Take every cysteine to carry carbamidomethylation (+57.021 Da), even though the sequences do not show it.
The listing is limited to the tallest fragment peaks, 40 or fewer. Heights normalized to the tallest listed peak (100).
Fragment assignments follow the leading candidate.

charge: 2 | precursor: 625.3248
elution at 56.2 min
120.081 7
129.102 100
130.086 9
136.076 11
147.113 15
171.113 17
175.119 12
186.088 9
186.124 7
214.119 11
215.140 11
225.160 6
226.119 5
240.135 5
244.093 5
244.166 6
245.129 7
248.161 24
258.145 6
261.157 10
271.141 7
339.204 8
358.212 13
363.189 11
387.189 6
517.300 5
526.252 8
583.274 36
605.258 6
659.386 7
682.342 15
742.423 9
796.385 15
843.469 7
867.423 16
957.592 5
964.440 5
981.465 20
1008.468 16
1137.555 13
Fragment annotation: F immonium = 120.081, y1-H2O+ = 129.102, y1-NH3+ = 130.086, y1+ = 147.113, b2-NH3+ = 225.160, y2-H2O+ = 258.145, b3-H2O+ = 339.204, y3-NH3+ = 387.189, y4+ = 517.300, y8+ = 1008.468
First choice: LKDDFNLQEK - good, 90%
Modified residues: none
Theoretical neutral mass: 1248.6350 Da
Mass error: +0.0 ppm
Intensity explained: 35%
Cleavages seen: 3 of 9
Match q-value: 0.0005
Neutral mass: 1248.635 Da
Probable second peptide in the scan: IGVNANVGYDTK (2+), giving b2+ = 171.113, y2+ = 248.161, y3+ = 363.189, y4+ = 526.252, y5+ = 583.274, y6+ = 682.342, y7+ = 796.385, y8+ = 867.423, y9+ = 981.465, y11+ = 1137.555

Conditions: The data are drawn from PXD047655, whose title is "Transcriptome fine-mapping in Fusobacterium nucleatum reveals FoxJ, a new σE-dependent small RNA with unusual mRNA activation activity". Derived from Fusobacterium nucleatum subsp. nucleatum ATCC 23726. The digesting enzyme was trypsin. Fragmentation: HCD; instrument: Orbitrap Fusion.